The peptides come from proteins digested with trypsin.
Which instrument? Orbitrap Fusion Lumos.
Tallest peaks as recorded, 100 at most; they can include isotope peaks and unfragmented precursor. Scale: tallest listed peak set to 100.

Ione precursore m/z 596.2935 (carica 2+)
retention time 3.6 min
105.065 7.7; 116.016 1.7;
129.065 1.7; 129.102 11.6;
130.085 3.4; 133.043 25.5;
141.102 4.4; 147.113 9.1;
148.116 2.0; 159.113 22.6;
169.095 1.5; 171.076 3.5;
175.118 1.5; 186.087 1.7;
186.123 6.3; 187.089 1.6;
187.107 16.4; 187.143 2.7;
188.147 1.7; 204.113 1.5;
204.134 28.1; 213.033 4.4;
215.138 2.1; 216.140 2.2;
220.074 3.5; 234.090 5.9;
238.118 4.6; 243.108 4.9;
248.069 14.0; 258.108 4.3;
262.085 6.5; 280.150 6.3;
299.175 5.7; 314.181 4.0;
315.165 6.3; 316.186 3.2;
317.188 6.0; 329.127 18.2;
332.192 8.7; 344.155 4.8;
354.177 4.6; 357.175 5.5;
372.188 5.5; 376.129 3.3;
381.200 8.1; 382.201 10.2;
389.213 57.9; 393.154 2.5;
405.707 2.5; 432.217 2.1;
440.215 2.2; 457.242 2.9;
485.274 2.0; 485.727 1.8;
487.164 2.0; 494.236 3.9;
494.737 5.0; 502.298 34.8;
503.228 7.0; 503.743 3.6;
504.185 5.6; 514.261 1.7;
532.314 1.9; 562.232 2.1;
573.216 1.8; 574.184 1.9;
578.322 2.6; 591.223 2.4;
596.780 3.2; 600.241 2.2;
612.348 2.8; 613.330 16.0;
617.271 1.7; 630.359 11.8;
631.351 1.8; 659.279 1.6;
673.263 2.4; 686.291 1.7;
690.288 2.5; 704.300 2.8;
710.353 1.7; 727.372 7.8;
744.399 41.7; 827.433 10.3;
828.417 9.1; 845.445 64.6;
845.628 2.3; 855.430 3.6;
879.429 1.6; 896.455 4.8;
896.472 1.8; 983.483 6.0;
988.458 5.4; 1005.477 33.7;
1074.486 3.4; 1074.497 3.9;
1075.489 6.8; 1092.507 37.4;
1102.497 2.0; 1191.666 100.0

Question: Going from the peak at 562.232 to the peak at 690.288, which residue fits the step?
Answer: gap=128.056; residue=glutamine (Q); residue mass=128.059

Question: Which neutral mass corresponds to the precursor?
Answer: With 1.00728 as the proton mass, (m/z − 1.00728) × 2 = 1190.572 Da.

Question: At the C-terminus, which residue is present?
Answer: Lysine, symbol K.

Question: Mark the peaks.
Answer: 147.113 y1 +K | 204.134 y2 +G | 332.192 y3 +Q | 389.213 y4 +G | 502.298 y5 +L | 630.359 y6 +Q | 744.399 y7 +N | 845.445 y8 +T | 1005.477 y9 +C[+57.0215] | 1092.507 y10 +S | 187.107 b2 +VS | 562.232 b5 +C[+57.0215]TN | 690.288 b6 +Q | 988.458 b9 +LGQ | 129.102 y1-18 | 130.085 y1-17 | 186.123 y2-18 | 314.181 y3-18 | 315.165 y3-17 | 372.188 y4-17 | 485.274 y5-17 | 613.330 y6-17 | 727.372 y7-17 | 827.433 y8-18 | 828.417 y8-17 | 494.236 y9-18^2 | 1074.497 y10-18 | 1075.489 y10-17 | 169.095 b2-18 | 329.127 b3-18 | 673.263 b6-17 | 159.113 a2 | 186.087 GQ internal | 220.074 SC[+57.0215]-28 internal | 234.090 C[+57.0215]T-28 internal | 243.108 NQ internal | 248.069 SC[+57.0215] internal | 262.085 C[+57.0215]T internal | 344.155 TNQ internal | 376.129 C[+57.0215]TN internal | 457.242 TNQL internal | 504.185 C[+57.0215]TNQ internal | 133.043 imm. C(cam) | 148.116 y1+i

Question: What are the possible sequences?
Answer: VSC[+57.0215]TNQLGQGK
Assignment confidence: 99%

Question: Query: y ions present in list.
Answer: y1, y2, y3, y4, y5, y6, y7, y8, y9 and y10.

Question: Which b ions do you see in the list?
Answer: b2, b5, b6 and b9.

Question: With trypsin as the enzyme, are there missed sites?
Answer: Zero.